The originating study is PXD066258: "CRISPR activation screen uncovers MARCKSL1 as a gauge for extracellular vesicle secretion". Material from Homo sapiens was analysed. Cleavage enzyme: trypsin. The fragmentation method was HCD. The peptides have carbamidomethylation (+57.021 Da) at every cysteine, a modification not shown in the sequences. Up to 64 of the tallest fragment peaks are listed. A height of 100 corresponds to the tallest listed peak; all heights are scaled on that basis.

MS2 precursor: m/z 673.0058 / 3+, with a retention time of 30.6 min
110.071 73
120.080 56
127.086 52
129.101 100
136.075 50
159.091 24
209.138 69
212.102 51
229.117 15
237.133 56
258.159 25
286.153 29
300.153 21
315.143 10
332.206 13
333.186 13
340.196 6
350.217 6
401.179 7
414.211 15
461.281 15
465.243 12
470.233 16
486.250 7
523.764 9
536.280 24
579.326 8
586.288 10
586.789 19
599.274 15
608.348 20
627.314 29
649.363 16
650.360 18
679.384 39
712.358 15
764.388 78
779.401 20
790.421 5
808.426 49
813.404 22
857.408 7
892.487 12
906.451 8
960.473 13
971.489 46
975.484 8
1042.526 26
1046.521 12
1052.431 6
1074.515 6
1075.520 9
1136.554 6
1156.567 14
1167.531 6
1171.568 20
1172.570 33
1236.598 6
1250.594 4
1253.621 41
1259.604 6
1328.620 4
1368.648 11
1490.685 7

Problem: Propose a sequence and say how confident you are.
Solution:
1) HVLDALDPNAYEAFKASR | 0.99

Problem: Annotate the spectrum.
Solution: y3 = 333.19 | y4 = 461.28 | y5 = 608.35 | y6 = 679.38 | y6++ = 340.20 | y7 = 808.43 | y8 = 971.49 | y8++ = 486.25 | y9 = 1042.53 | y10 = 1156.57 | y11 = 1253.62 | y11++ = 627.31 | y12 = 1368.65 | b2 = 237.13 | b3 = 350.22 | b4 = 465.24 | b5 = 536.28 | b6 = 649.36 | b7 = 764.39 | b9 = 975.48 | b10 = 1046.52 | b10++ = 523.76 | y7-H2O = 790.42 | y11-NH3 = 1236.60 | b3-H2O = 332.21 | a2 = 209.14 | internal-PN = 212.10 | internal-LD = 229.12 | internal-LDA = 300.15 | immonium H = 110.07 | immonium F = 120.08 | immonium Y = 136.08